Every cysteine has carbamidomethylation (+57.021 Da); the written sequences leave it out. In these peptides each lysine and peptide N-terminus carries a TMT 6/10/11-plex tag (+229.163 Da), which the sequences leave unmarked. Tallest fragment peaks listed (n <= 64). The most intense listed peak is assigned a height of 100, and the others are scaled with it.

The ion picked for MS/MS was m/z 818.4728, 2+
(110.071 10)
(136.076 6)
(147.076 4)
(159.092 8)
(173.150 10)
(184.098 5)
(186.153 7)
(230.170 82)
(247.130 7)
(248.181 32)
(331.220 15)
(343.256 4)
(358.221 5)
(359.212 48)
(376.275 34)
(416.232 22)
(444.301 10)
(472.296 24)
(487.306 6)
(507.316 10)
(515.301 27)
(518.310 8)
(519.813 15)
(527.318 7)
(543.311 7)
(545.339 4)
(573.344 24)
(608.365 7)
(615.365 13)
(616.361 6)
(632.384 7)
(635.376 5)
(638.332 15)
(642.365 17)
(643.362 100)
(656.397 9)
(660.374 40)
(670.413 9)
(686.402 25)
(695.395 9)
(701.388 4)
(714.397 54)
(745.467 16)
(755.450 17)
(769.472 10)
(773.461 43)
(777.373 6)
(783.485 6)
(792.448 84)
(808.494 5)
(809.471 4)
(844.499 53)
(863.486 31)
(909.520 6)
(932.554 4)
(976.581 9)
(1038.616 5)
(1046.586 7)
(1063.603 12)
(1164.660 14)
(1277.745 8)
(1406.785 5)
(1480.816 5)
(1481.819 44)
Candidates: none found

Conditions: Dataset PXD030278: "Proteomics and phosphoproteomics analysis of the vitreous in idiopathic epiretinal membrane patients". The biological source of the sample is Homo sapiens. The study characterizes the vitreous proteome and phosphoproteome of patients with idiopathic epiretinal membrane, compared with patients with idiopathic macular hole as controls, to find fibrosis-related biomarkers and therapeutic targets. Samples were TMT-labelled and pooled, with parallel reaction monitoring used for verification. Conditions of this sample: material: vitreous humor. Proteins were cut into peptides with trypsin. The spectra come from Orbitrap Exploris 480, and fragmentation was by HCD.